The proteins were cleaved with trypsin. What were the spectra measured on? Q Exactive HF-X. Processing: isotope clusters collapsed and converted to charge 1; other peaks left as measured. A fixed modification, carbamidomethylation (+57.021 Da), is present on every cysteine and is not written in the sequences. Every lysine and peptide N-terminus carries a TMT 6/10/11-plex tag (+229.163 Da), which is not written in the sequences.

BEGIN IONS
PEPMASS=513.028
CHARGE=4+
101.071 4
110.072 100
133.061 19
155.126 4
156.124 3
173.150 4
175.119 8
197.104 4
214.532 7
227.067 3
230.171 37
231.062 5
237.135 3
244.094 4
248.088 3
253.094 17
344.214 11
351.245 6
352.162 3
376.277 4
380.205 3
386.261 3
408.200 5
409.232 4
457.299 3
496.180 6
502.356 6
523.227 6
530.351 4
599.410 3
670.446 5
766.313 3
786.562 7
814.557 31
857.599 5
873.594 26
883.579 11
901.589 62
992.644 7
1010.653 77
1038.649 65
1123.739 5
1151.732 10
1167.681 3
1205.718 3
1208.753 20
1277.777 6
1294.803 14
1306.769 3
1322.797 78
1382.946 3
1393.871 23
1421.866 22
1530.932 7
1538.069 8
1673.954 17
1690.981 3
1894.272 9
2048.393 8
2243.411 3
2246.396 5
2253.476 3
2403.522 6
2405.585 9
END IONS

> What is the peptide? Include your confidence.
NIKSHLGNVHDQDN (0.99)

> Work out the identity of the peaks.
y1 +N	133.061
y2 +D	248.088
b1 +N	344.214
b2 +I	457.299
b3 +K	814.557
b4 +S	901.589
b5 +H	1038.649
b6 +L	1151.732
b7 +G	1208.753
b8 +N	1322.797
b9 +V	1421.866
b11 +HD	1673.954
y2-17	231.062
b4-18	883.579
a3	786.562
a4	873.594
a5	1010.653
a6	1123.739
a8	1294.803
a9	1393.871
int(VH)	237.135
int(DQ)	244.094
int(HD)	253.094
int(VHD)	352.162
int(GNVH)	408.200
int(HDQD)	496.180
imm(Q)	101.071
imm(H)	110.072
intact tag	230.171

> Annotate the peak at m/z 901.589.
The peak at m/z 901.589 is b4: the first 4 residues (NIKS), charge 1+.

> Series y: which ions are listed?
y1 and y2.

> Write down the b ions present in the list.
b1, b2, b3, b4, b5, b6, b7, b8, b9 and b11.